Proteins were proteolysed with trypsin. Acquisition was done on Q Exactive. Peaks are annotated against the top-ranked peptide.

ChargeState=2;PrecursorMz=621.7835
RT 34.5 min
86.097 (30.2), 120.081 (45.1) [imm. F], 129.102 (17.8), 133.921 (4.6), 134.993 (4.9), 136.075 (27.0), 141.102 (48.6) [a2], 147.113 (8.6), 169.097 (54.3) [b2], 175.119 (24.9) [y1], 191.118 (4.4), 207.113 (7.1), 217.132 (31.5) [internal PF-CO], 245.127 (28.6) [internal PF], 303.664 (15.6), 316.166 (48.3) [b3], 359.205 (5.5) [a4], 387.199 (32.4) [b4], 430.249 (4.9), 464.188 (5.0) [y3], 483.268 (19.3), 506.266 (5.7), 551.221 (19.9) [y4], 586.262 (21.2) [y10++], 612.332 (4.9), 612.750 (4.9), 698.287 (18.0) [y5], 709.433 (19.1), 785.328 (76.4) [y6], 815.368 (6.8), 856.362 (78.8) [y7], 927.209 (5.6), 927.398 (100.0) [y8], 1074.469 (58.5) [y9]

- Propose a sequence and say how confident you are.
  APFAASFSC[Carbamidomethyl]ER, confident

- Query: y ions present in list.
  y1, y3, y4, y5, y6, y7, y8, y9 and y10.